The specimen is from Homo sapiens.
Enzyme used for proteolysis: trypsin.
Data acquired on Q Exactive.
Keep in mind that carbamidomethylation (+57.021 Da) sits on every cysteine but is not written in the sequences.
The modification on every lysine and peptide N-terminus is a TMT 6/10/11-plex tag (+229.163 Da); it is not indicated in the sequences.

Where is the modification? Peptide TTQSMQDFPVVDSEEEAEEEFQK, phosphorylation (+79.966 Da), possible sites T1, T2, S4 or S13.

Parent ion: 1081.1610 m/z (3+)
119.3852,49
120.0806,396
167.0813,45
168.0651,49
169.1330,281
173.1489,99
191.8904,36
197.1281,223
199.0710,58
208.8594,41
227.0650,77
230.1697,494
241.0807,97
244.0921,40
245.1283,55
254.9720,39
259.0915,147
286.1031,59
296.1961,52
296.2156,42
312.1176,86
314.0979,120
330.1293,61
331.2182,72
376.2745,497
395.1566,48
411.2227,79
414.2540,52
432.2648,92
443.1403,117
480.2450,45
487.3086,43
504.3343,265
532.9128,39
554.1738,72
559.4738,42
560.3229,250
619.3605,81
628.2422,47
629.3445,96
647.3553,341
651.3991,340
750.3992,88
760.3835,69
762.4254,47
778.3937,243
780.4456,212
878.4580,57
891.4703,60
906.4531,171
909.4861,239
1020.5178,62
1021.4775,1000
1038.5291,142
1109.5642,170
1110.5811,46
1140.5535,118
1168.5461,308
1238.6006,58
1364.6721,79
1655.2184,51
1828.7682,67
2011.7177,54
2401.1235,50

b4+ at 647.3553, b7+ at 1021.4775 and b8+ at 1168.5461 can be explained by S13 but not by S4. S13, not T2, is consistent with b4+ at 647.3553, b7+ at 1021.4775 and b8+ at 1168.5461. Ion evidence (b4+ at 647.3553, b7+ at 1021.4775 and b8+ at 1168.5461) fits S13, not T1. Modified at S13: TTQSMQDFPVVDS[+79.9663]EEEAEEEFQK.

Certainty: confident
Assigned peaks: 120.08 immonium F; 169.13 internal PV-CO; 197.13 internal PV; 230.17 intact tag; 241.08 internal EE-H2O; 244.09 internal QD; 245.13 internal FP; 259.09 internal EE; 296.20 internal PVV; 312.12 internal EEA-H2O; 330.13 internal EEA; 331.22 b1+; 376.27 y1+; 411.22 internal PVVD; 414.25 b2-H2O+; 432.26 b2+; 487.31 y2-NH3+; 504.33 y2+; 560.32 b3+; 619.36 a4+; 629.34 b4-H2O+; 647.36 b4+; 651.40 y3+; 750.40 a5+; 760.38 b5-H2O+; 762.43 y4-H2O+; 778.39 b5+; 780.45 y4+; 878.46 a6+; 891.47 y5-H2O+; 906.45 b6+; 909.49 y5+; 1020.52 y6-H2O+; 1021.48 b7+; 1038.53 y6+; 1109.56 y7+; 1140.55 a8+; 1168.55 b8+; 1238.60 y8+; 1364.67 b10+